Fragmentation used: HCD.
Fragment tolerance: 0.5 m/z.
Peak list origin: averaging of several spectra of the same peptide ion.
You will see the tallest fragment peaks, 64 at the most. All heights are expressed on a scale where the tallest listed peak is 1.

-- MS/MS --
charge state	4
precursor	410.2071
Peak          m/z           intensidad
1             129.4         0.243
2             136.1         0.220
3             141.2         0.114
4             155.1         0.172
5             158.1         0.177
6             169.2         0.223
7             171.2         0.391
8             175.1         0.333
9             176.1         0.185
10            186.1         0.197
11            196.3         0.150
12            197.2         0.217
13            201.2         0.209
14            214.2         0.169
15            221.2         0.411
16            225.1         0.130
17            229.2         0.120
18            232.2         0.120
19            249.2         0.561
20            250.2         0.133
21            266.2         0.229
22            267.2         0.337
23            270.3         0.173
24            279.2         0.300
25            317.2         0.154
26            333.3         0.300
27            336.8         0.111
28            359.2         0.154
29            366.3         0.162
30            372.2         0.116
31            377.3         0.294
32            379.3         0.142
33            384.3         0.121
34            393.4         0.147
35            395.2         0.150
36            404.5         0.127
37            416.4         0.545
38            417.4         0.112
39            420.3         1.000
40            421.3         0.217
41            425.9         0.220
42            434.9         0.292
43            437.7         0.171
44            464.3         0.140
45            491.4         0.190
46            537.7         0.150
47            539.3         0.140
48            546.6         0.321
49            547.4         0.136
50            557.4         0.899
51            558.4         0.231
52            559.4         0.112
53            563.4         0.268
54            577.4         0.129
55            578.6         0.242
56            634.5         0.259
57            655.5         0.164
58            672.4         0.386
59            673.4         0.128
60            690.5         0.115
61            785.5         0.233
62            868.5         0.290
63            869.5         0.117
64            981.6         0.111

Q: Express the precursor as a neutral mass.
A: Multiplying (m/z − 1.00728) by 4 gives a neutral mass of 1636.799 Da.

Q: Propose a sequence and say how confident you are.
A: VVEHQIM[+15.9949]LDHSTGR 0.99

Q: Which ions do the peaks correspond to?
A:
158.1 → y1-17
171.2 → a2
175.1 → y1
214.2 → y2-18
232.2 → y2
279.2 → y5(2+)
333.3 → y3
336.8 → y6(2+)
393.4 → y7(2+)
420.3 → y4
421.3 → y4+i
539.3 → y5-18
557.4 → y5
558.4 → y5+i
672.4 → y6
673.4 → y6+i
785.5 → y7

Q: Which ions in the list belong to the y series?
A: y1, y2, y3, y4, y5, y6 and y7.

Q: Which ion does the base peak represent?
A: Peak m/z 420.3 -> y4: the last 4 residues (STGR), charge 1+.